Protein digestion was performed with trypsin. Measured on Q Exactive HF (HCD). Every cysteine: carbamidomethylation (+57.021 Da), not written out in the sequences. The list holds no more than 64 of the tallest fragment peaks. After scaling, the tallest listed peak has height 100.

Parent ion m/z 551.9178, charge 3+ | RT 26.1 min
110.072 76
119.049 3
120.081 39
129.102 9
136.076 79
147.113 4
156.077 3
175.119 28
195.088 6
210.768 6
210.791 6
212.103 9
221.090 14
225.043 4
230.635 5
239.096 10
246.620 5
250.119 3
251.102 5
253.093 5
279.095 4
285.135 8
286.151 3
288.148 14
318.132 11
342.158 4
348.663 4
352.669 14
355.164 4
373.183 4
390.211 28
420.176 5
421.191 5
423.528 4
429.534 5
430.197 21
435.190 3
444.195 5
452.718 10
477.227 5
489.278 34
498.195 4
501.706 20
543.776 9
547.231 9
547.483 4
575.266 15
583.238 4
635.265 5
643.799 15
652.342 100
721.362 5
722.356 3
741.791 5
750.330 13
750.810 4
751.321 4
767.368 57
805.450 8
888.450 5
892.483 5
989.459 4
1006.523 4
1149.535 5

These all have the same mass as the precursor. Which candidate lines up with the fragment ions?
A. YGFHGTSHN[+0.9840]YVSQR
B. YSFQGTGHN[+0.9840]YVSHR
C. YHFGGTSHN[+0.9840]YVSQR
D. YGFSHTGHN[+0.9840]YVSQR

Final answer: A, YGFHGTSHN[+0.9840]YVSQR. Count of matched b and y ions: 14 for A, 2 for B, 12 for C and 12 for D.

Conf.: 99%
Ion assignments: 110.07 (imm H) | 120.08 (imm F) | 136.08 (imm Y) | 175.12 (y1+) | 195.09 (internal HG) | 221.09 (b2+) | 253.09 (internal HN[+0.9840]) | 285.14 (internal FH) | 286.15 (y2-NH3+) | 342.16 (internal GFH) | 373.18 (y3-NH3+) | 390.21 (y3+) | 429.53 (y11+++) | 435.19 (b8-H2O++) | 444.20 (b8++) | 452.72 (y7++) | 489.28 (y4+) | 501.71 (b9++) | 575.27 (y10++) | 583.24 (b10++) | 643.80 (y11++) | 652.34 (y5+) | 750.33 (b7+) | 767.37 (y6+) | 1149.54 (y10+)